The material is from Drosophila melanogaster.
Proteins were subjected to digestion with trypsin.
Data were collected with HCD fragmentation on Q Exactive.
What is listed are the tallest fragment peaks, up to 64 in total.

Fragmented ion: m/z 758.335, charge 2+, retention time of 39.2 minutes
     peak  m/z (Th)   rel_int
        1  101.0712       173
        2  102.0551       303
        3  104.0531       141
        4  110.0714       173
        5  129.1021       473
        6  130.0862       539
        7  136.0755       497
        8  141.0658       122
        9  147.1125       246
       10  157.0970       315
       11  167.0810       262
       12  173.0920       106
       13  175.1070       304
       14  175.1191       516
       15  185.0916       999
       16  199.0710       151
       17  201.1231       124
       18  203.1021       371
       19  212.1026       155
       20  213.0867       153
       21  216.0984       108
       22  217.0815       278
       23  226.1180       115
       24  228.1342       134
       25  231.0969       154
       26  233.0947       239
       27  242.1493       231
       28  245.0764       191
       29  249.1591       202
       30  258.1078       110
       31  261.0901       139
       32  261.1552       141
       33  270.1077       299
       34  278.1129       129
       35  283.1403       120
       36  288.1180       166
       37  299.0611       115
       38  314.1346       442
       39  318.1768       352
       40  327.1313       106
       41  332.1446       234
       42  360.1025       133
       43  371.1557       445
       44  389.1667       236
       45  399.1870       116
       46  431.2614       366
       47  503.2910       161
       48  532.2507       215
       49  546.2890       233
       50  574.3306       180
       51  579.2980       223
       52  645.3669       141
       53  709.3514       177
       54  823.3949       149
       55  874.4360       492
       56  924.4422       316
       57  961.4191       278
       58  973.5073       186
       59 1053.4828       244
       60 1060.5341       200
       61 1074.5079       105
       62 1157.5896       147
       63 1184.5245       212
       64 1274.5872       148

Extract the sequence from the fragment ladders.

Taking the precursor at m/z 758.335 with its charge of 2+, we get a neutral mass of 1514.655 Da.

In the y series, reading runs from the C-terminus and begins at water plus a proton (19.018):
y1 147.1125: +128.0947 = K
y2 261.1552: +114.0427 = N
y3 318.1768: +57.0216 = G
y4 431.2614: +113.0846 = L/I
y5 546.2890: +115.0276 = D
y6 709.3514: +163.0624 = Y
y7 823.3949: +114.0435 = N
y8 924.4422: +101.0473 = T
y9 1053.4828: +129.0406 = E
y10 1184.5245: +131.0417 = M
Spacing between the final y ion and MH+: 331.14 = a gap of unknown composition

b ladder, read from the N-terminal end, beginning with a proton (1.007):
b2 203.1021: +202.0948 = maybe A + M, or C + V, or T + T; order not shown
b3 332.1446: +129.0425 = E

The steps fix [202.0948]EMETNYDLGNK, where a mass stands for residues that they leave open. L = Leu or Ile.

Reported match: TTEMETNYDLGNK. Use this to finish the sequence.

Gap 202.0948 -> TT (202.095)
Whole peptide: calculated 1514.656 Da, measured 1514.655.

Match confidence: confident, 99%
Fragment ions:
mz,ion
102.0551,E immonium
104.0531,M immonium
129.1021,y1-H2O
130.0862,y1-NH3
136.0755,Y immonium
147.1125,y1
175.1070,a2
185.0916,b2-H2O
203.1021,b2
261.1552,y2
314.1346,b3-H2O
318.1768,y3
332.1446,b3
431.2614,y4
546.2890,y5
709.3514,y6
823.3949,y7
924.4422,y8
1053.4828,y9
1184.5245,y10